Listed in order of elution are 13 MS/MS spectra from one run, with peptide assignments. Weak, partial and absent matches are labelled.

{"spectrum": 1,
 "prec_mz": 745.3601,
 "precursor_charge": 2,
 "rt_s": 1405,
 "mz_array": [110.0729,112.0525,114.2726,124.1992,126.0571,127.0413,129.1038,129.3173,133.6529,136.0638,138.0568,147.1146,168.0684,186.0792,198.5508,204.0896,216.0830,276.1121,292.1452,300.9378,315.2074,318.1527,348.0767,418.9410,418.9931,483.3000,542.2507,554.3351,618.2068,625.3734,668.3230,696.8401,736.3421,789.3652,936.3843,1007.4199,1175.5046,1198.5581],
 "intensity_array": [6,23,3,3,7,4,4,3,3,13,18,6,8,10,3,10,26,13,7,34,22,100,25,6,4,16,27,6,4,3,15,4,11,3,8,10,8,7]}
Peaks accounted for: 147.1146 = y1 +K, 315.2074 = y3 +PA, 483.3000 = y5 +PA, 554.3351 = y6 +A, 625.3734 = y7 +A, 1198.5581 = y12, 668.3230 = y13 2+ +H, 696.8401 = y14 2+ +G, 292.1452 = b3 +PGH, 936.3843 = b9, 1007.4199 = b10 +A, 1175.5046 = b12 +PA, 129.1038 = y1-H2O, 736.3421 = precursor-H2O 2+, 110.0729 = imm(H)
Hits: {"PGHEEDEAAAPAPAK": "very high"}
PTMs: none; Calculated mass: 1488.6845 Da; Neutral mass: 1488.706 Da

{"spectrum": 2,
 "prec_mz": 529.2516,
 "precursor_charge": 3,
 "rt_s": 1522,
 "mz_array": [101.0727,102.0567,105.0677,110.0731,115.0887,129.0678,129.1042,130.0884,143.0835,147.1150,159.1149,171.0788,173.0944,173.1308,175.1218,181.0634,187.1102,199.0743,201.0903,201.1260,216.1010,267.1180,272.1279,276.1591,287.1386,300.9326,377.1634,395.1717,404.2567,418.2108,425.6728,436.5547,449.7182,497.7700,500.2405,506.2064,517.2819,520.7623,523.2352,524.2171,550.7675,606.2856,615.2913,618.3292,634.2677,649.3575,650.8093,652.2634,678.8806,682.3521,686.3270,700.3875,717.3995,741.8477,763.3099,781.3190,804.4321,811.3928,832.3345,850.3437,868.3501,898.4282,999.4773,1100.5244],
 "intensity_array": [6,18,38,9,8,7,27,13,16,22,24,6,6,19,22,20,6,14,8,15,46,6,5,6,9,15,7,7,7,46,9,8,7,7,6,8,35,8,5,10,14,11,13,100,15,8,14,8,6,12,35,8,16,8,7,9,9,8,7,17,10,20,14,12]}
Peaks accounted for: 175.1218 = y1 +R, 418.2108 = y3 +QD, 517.2819 = y4 +V, 618.3292 = y5 +T, 717.3995 = y6 +V, 804.4321 = y7 +S, 395.1717 = b3 +EQH, 524.2171 = b4 +E, 781.3190 = b6 +QE, 868.3501 = b7 +S, 377.1634 = b3-H2O, 506.2064 = b4-H2O, 634.2677 = b5-H2O, 763.3099 = b6-H2O, 850.3437 = b7-H2O, 425.6728 = b7-H2O 2+, 102.0567 = a1, 159.1149 = int SV-CO, 173.1308 = int VT-CO, 187.1102 = int SV, 201.1260 = int VT, 523.2352 = int QHEQ, 101.0727 = imm(Q), 110.0731 = imm(H)
Hits: {"EQHEQESVTVQDR with an M+1 precursor": "very high"}
PTMs: none; Calculated mass: 1583.7176 Da; Neutral mass: 1584.733 Da (M+1 peak)

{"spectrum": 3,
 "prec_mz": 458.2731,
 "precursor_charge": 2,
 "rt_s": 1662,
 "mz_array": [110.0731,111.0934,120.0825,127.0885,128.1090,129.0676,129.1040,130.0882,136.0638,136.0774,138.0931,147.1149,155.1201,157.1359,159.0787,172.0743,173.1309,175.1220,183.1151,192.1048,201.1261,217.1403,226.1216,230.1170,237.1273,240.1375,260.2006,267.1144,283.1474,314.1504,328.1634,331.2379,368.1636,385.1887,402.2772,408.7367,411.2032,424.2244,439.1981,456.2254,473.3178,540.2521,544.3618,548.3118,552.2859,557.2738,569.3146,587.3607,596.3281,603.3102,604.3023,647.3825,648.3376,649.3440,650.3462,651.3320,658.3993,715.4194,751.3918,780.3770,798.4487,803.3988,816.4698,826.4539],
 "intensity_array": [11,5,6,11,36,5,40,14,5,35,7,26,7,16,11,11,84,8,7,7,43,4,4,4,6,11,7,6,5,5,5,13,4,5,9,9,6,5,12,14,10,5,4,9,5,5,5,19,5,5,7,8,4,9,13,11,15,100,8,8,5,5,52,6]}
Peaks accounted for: 175.1220 = y1 +R, 473.3178 = y4 +KGI, 587.3607 = y6 +GG, 328.1634 = b5, 385.1887 = b6 +G, 826.4539 = y10-NH3, 552.2859 = b8-H2O
Hits: {"AAAGGGGKGIR with an M+1 precursor": "very low", "KENGNILK": "very low"}
Another sequence also explains some of the peaks.
Neutral mass: 914.532 Da (M+1 peak)

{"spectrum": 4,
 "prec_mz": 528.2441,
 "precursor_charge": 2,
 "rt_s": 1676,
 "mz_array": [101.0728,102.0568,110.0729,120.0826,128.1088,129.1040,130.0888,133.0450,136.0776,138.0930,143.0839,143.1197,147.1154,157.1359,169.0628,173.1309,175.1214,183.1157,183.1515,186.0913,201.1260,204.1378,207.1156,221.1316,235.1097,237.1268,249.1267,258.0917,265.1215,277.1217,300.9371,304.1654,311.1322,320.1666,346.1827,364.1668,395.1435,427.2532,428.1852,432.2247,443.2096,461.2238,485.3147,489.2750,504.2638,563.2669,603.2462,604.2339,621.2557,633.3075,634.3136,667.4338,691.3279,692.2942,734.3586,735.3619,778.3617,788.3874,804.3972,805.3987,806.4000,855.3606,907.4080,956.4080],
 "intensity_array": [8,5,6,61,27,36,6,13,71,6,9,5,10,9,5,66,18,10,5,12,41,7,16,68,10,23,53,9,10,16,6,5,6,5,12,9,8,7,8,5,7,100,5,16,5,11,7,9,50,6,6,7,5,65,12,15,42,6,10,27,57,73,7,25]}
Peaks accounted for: 175.1214 = y1 +R, 304.1654 = y2 +E, 432.2247 = y3 +Q, 563.2669 = y4 +M, 691.3279 = y5 +Q, 778.3617 = y6 +S, 907.4080 = y7 +E, 277.1217 = b2 +FE, 249.1267 = a2, 101.0728 = imm(Q), 102.0568 = imm(E), 120.0826 = imm(F)
Hits: {"FESQMQER with an M+1 precursor": "very high"}
PTMs: none; Calculated mass: 1053.4549 Da; Neutral mass: 1054.474 Da (M+1 peak)

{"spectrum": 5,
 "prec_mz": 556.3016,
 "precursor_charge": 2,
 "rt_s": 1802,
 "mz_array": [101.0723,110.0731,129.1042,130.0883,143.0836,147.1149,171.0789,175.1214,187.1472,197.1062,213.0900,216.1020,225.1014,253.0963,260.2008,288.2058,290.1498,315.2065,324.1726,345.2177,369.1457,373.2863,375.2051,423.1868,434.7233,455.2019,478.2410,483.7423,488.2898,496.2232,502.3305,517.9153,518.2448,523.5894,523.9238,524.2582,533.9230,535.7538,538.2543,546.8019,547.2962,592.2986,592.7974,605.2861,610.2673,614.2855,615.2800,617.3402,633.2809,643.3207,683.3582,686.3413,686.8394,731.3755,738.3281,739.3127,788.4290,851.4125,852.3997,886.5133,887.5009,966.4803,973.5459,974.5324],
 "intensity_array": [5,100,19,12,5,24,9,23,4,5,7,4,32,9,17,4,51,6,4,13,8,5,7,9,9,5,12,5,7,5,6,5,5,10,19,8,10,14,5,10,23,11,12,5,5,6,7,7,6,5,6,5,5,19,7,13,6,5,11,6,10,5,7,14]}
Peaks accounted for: 147.1149 = y1 +K, 260.2008 = y2 +L, 373.2863 = y3 +I, 502.3305 = y4 +E, 788.4290 = y7 +N(deam)GN, 887.5009 = y8 +V, 974.5324 = y9 +S, 225.1014 = b2 +HS, 324.1726 = b3 +V, 496.2232 = b5 +N(deam)G, 610.2673 = b6 +N, 739.3127 = b7 +E, 852.3997 = b8 +I, 129.1042 = y1-H2O, 130.0883 = y1-NH3, 197.1062 = a2, 547.2962 = precursor-H2O 2+, 110.0731 = imm(H)
Hits: {"HSVN(deam)GNEILK": "high", "HSVNGN(deam)EILK": "very low"}
Too few site-determining ions to place the modification firmly.
PTMs: deamidation on N4; Calculated mass: 1110.5669 Da; Neutral mass: 1110.589 Da

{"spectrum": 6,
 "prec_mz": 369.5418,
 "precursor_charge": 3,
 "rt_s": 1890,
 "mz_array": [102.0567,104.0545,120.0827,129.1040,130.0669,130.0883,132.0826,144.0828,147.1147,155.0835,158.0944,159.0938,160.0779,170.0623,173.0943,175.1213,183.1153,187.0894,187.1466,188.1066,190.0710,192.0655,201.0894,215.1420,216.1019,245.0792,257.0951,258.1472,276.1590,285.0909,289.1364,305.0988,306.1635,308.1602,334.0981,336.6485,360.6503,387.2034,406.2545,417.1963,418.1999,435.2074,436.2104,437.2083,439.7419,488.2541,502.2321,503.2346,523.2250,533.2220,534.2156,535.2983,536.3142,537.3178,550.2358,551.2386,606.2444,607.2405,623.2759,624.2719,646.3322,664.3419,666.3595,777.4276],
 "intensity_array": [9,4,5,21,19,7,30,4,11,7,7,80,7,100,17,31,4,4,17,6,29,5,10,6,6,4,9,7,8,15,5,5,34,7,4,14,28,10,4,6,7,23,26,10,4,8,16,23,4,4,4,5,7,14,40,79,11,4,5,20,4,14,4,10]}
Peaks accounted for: 147.1147 = y1 +K, 406.2545 = y3 +MK, 535.2983 = y4 +E, 664.3419 = y5 +E, 777.4276 = y6 +L, 439.7419 = y7 2+ +T, 129.1040 = y1-H2O, 130.0883 = y1-NH3, 646.3322 = y5-H2O, 488.2541 = y8-NH3 2+, 102.0567 = imm(E), 104.0545 = imm(M)
Hits: {"INTLEEMKK with an M+1 precursor": "high"}
PTMs: none; Calculated mass: 1104.5849 Da; Neutral mass: 1105.604 Da (M+1 peak)

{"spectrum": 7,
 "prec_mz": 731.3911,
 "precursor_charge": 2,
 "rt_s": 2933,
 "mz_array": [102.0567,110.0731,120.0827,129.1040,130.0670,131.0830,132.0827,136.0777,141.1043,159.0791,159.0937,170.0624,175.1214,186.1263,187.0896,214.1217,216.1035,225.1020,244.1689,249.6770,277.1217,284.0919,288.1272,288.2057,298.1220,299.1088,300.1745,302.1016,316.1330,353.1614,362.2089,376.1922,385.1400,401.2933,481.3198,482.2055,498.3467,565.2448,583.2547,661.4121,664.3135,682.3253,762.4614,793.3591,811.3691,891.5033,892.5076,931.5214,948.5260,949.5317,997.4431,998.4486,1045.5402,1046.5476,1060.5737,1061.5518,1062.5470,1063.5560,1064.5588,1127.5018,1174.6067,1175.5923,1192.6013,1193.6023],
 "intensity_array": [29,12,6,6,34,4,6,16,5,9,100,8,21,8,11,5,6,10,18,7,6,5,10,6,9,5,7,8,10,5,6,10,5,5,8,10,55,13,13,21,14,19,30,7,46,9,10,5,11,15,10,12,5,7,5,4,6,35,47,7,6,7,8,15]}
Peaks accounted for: 362.2089 = y4, 931.5214 = y9, 159.0791 = b2 +SA, 131.0830 = a2
Hits: {"SAELEDEIIVSAGK with an M+1 precursor": "very low"}
Neutral mass: 1460.768 Da (M+1 peak)

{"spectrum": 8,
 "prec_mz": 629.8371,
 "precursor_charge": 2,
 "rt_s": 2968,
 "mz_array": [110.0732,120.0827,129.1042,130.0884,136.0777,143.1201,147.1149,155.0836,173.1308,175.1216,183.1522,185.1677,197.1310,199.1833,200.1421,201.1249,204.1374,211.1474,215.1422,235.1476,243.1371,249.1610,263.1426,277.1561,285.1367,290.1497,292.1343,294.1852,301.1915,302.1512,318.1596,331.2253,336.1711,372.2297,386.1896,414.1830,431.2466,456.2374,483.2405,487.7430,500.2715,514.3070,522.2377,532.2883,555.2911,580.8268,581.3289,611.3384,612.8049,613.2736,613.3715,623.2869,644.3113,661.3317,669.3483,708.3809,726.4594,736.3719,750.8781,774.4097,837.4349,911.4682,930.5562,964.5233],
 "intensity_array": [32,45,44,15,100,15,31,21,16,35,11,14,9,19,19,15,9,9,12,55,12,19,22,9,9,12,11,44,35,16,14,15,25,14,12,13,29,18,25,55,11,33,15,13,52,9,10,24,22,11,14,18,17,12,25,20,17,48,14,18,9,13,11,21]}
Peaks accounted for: 147.1149 = y1 +K, 204.1374 = y2 +G, 301.1915 = y3 +P, 372.2297 = y4 +A, 613.3715 = y6 +LQ, 726.4594 = y7 +I, 930.5562 = y9 +GF, 514.3070 = y10 2+ +P, 129.1042 = y1-H2O, 130.0884 = y1-NH3, 120.0827 = imm(F)
Hits: {"DDPGFILQAPGK with an M+1 precursor": "very high"}
PTMs: none; Calculated mass: 1256.6401 Da; Neutral mass: 1257.660 Da (M+1 peak)

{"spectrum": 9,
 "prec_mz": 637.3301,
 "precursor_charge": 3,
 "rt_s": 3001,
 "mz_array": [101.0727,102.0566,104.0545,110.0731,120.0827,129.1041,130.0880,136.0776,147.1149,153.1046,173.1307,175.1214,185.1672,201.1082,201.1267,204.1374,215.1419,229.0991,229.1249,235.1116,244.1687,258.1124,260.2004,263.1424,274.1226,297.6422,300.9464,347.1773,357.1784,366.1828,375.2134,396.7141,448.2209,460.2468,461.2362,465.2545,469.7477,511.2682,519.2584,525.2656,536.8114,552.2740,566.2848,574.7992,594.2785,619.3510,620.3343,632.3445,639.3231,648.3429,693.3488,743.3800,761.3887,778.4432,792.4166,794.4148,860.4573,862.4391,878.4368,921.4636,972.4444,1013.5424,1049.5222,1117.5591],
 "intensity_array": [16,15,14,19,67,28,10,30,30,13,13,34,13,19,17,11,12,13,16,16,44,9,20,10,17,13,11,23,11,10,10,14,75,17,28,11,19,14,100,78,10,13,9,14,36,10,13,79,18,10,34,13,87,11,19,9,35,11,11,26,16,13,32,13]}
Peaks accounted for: 175.1214 = y1 +R, 448.2209 = y4 +GTD, 519.2584 = y5 +A, 632.3445 = y6 +L, 761.3887 = y7 +E, 860.4573 = y8 +V, 1117.5591 = y10 +EQ, 594.2785 = b5, 297.6422 = b5 2+, 693.3488 = b6 +V, 347.1773 = b6 2+, 792.4166 = b7 +V, 396.7141 = b7 2+, 921.4636 = b8 +E, 461.2362 = b8 2+, 1049.5222 = b9 +Q, 525.2656 = b9 2+, 574.7992 = b10 2+ +V, 639.3231 = b11 2+ +E, 743.3800 = y7-H2O, 566.2848 = b10-NH3 2+, 201.1082 = a2, 258.1124 = int EQ, 357.1784 = int VEQ, 366.1828 = int VEH, 465.2545 = int VEHV, 101.0727 = imm(Q), 102.0566 = imm(E), 104.0545 = imm(M), 110.0731 = imm(H)
Hits: {"PMVEHVVEQVELAGTDR with an M+1 precursor": "high"}
PTMs: none; Calculated mass: 1907.9411 Da; Neutral mass: 1908.968 Da (M+1 peak)

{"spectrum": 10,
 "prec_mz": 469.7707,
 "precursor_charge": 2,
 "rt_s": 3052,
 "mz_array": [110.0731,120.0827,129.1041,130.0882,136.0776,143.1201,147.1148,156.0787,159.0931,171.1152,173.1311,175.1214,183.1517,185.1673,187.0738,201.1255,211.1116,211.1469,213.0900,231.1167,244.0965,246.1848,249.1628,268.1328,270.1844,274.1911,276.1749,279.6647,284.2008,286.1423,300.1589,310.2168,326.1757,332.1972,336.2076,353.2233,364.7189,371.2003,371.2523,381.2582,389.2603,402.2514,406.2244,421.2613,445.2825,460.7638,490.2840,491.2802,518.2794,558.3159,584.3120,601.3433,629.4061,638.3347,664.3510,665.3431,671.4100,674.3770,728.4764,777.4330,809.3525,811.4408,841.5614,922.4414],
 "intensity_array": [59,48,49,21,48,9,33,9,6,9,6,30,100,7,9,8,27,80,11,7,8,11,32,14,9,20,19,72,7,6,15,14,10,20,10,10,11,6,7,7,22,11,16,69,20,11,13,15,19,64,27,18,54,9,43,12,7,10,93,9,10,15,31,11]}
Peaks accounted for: 175.1214 = y1 +R, 274.1911 = y2 +V, 421.2613 = y3 +F, 279.6647 = y4 2+ +H, 671.4100 = y5 +L, 336.2076 = y5 2+, 364.7189 = y6 2+ +G, 211.1116 = b2 +LN(-nh3), 268.1328 = b3 +G, 518.2794 = b5 +LH, 665.3431 = b6 +F, 490.2840 = a5, 460.7638 = precursor-H2O 2+, 110.0731 = imm(H), 120.0827 = imm(F)
Hits: {"LN(-nh3)GLHFVR": "moderate"}
Neutral mass: 937.527 Da

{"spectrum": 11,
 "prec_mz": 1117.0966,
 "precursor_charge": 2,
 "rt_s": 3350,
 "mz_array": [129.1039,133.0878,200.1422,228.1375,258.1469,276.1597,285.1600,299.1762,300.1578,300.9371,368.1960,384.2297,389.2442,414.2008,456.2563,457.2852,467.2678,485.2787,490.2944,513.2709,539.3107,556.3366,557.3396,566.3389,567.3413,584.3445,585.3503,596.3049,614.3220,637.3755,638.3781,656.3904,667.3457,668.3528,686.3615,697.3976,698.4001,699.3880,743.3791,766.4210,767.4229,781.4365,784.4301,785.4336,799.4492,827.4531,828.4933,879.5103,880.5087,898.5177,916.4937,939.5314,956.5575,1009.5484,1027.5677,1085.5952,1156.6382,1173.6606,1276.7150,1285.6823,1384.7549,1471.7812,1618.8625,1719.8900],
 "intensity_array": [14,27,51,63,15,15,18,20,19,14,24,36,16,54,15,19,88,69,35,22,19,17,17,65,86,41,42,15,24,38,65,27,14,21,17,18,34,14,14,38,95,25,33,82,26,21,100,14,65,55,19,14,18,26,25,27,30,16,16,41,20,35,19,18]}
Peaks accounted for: 276.1597 = y2 +EK, 389.2442 = y3 +I, 490.2944 = y4 +T, 828.4933 = y7 +PQL, 956.5575 = y8 +Q, 1085.5952 = y9 +E, 1156.6382 = y10 +A, 1285.6823 = y11 +E, 1384.7549 = y12 +V, 1471.7812 = y13 +S, 1618.8625 = y14 +F, 1719.8900 = y15 +T, 228.1375 = b2 +NI, 299.1762 = b3 +A, 414.2008 = b4 +D, 513.2709 = b5 +V, 614.3220 = b6 +T, 129.1039 = y1-H2O, 258.1469 = y2-H2O, 939.5314 = y8-NH3, 596.3049 = b6-H2O, 743.3791 = b7-H2O, 200.1422 = a2, 485.2787 = a5, 300.1578 = int IAD, 467.2678 = int QPQL
Hits: {"NIADVTFSVEAEQPQLTIEK with an M+1 precursor": "very high"}
PTMs: none; Calculated mass: 2231.1321 Da; Neutral mass: 2232.179 Da (M+1 peak)

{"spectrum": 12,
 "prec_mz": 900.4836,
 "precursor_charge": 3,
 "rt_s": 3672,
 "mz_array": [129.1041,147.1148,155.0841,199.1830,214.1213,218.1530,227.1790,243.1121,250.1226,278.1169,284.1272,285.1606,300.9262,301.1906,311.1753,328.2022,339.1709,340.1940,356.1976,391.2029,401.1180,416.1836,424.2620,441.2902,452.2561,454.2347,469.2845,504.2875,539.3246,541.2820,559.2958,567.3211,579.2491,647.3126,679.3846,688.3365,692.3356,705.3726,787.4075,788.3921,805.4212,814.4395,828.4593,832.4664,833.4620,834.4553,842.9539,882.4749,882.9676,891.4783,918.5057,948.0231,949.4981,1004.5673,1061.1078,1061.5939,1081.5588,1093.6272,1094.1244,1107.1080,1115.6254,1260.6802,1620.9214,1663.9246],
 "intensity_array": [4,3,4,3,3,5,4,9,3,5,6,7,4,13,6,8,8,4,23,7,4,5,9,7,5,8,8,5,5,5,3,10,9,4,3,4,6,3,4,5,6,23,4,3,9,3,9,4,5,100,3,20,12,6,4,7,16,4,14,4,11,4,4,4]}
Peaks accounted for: 147.1148 = y1 +K, 218.1530 = y2 +A, 949.4981 = y8, 814.4395 = y14 2+, 842.9539 = y15 2+ +G, 891.4783 = y16 2+ +P, 948.0231 = y17 2+ +L, 1004.5673 = y18 2+ +L, 1061.1078 = y19 2+ +L, 416.1836 = b4, 579.2491 = b5 +Y, 692.3356 = b6 +L, 805.4212 = b7 +L, 918.5057 = b8 +L, 129.1041 = y1-H2O, 882.4749 = y16-H2O 2+, 882.9676 = y16-NH3 2+, 284.1272 = b3-H2O, 787.4075 = b7-H2O, 788.3921 = b7-NH3, 155.0841 = int PG, 199.1830 = int LL-CO, 214.1213 = int VN, 227.1790 = int LL, 250.1226 = int NY-CO, 278.1169 = int NY, 391.2029 = int NYL, 454.2347 = int PNEL, 504.2875 = int NYLL, 679.3846 = int PPNELK
Hits: {"DSVNYLLLPGPPNELKPMFLNEAK": "high"}
PTMs: none; Calculated mass: 2698.4040 Da; Neutral mass: 2698.429 Da

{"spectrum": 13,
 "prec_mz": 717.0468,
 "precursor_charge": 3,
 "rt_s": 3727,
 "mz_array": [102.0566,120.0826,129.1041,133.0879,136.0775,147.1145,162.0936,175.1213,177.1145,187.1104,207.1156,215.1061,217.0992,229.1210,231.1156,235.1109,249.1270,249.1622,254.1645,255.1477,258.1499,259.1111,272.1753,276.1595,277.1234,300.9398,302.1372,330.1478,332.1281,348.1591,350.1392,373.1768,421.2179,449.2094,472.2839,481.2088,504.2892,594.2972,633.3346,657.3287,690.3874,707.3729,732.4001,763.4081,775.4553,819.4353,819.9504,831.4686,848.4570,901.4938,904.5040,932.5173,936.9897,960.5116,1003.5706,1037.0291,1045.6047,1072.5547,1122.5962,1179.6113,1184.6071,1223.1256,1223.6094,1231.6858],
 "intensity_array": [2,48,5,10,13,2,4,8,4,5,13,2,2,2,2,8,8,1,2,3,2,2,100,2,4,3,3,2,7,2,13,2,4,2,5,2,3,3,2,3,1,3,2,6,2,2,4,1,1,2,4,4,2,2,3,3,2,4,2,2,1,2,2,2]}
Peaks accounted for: 147.1145 = y1 +K, 276.1595 = y2 +E, 472.2839 = y4 +PV, 690.3874 = y6 +FA, 819.4353 = y7 +E, 932.5173 = y8 +L, 1045.6047 = y9 +I, 763.4081 = y13 2+, 819.9504 = y14 2+ +I, 901.4938 = y15 2+ +Y, 936.9897 = y16 2+ +A, 277.1234 = b2 +EF, 348.1591 = b3 +A, 129.1041 = y1-H2O, 258.1499 = y2-H2O, 259.1111 = b2-H2O, 330.1478 = b3-H2O, 657.3287 = b11-NH3 2+, 102.0566 = a1, 249.1270 = a2, 481.2088 = int N(deam)DLH, 120.0826 = imm(F), 136.0775 = imm(Y)
Hits: {"EFAYIN(deam)DLHILEFAPVEK": "high"}
PTMs: deamidation on N6; Calculated mass: 2148.0779 Da; Neutral mass: 2148.119 Da

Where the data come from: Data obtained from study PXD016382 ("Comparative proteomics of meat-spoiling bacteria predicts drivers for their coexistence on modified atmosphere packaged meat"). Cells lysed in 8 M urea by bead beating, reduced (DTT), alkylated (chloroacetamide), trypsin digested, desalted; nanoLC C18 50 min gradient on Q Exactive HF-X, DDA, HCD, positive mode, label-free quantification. Experimental condition: material: bacterial cells; medium: meat simulation medium; time: exponential growth phase. Protease used: trypsin. Instrument = Q Exactive HF-X; fragmentation = HCD.